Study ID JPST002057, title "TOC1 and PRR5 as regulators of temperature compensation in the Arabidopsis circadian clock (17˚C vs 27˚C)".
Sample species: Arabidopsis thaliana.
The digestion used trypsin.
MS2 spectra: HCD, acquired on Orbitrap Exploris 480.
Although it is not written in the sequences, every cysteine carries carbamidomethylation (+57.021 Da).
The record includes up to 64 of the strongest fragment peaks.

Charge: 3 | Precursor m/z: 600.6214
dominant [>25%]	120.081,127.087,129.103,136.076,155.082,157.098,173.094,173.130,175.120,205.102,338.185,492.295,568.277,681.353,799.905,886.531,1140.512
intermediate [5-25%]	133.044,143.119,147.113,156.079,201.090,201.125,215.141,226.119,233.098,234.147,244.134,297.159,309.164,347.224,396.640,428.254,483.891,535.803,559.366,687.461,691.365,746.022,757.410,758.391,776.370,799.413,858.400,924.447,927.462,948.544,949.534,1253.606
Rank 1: TMADKLTDDQITEYR
Confidence in the match: near certain, 99%
PTMs: none
Neutral mass: 1798.842 Da
Order taken from the database: T1-M2, A3-D4, T7-D8, D9-Q10, T12-E13
Peak identities: y4 at 568.28 | a2 at 205.10 | y1 at 175.12 | Imm-Y at 136.08 | y9 at 1140.51 | y2 at 338.19 | y5 at 681.35 | y10 at 1253.61 | b2 at 233.10 | y11++ at 691.37 | internal-ADKL at 428.25 | y7 at 924.45 | b8-H2O at 858.40